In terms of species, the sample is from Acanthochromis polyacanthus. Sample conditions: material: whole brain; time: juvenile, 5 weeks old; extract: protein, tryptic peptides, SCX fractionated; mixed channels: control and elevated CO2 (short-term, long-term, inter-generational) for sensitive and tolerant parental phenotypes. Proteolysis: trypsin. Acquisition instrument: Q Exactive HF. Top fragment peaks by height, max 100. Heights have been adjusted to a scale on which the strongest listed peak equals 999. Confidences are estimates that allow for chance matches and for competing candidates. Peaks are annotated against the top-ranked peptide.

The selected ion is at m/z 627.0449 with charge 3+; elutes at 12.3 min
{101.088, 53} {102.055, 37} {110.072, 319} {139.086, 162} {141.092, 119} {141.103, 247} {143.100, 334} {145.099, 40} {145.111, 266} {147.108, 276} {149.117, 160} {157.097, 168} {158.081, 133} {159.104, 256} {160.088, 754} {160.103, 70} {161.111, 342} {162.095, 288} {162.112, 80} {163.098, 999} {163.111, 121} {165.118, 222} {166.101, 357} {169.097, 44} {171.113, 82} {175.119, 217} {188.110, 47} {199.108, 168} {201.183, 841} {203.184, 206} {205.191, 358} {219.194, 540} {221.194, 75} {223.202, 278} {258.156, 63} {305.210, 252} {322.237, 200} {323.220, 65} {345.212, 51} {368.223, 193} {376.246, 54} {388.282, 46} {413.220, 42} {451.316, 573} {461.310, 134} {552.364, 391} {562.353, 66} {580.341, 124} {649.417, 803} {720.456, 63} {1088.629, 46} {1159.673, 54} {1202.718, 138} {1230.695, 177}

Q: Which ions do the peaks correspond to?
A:
- y1, 451.316
- y2, 552.364
- y3, 649.417
- y4, 720.456
- b1, 461.310
- b8, 1088.629
- b9, 1159.673
- b9^2, 580.341
- b10, 1230.695
- a10, 1202.718
- cleaved tag, 305.210

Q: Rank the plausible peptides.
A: (+304.21)-RPLATTGSAAPTK(+304.21)
Confidence: firm

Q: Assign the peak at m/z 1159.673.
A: At m/z 1159.673: b9, corresponding to the first 9 residues (RPLATTGSA), charge 1+.

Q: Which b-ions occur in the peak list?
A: b1, b8, b9 and b10.